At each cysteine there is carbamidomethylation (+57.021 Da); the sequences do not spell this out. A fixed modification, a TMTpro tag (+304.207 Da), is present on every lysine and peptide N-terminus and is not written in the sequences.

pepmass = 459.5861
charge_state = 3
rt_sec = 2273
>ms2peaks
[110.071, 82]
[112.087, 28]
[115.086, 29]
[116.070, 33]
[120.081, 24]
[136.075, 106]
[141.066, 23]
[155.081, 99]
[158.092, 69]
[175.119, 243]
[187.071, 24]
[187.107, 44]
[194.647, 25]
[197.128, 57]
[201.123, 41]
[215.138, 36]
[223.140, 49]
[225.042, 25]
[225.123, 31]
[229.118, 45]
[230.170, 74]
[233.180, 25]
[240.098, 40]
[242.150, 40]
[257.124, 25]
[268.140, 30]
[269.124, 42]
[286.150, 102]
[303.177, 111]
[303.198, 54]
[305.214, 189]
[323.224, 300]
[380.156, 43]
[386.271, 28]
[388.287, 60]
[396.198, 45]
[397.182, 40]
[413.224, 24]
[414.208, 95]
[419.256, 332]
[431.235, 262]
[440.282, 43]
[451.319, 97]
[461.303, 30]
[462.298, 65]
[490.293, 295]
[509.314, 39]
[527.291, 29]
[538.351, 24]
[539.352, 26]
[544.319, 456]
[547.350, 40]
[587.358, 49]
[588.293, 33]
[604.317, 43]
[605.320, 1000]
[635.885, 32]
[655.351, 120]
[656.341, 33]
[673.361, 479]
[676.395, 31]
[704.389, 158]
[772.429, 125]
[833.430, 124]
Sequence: NADVELQQR
How sure: very strong
PTMs: only the fixed ones
Molecular formula: C51[13C]7H98N16[15N]2O20
Error: -1.1 ppm
Explained intensity: 71%
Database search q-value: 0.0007
Measured neutral mass: 1375.736 Da
Peak assignments:
112.087  imm R-NH3
158.092  y1-NH3+
175.119  y1+
187.071  int. AD
201.123  int. VE-CO
229.118  int. VE
242.150  int. LQ
257.124  int. QQ
286.150  y2-NH3+
303.177  y2+
305.214  intact tag
413.224  y3-H2O+
414.208  y3-NH3+
419.256  b1+
431.235  y3+
462.298  a2+
490.293  b2+
527.291  y4-NH3+
544.319  y4+
588.293  b3-NH3+
605.320  b3+
655.351  y5-H2O+
656.341  y5-NH3+
673.361  y5+
676.395  a4+
704.389  b4+
772.429  y6+
833.430  b5+

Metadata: The sample was prepared from Homo sapiens. Protein digestion was performed with trypsin. Instrument = Orbitrap Exploris 480; fragmentation = HCD.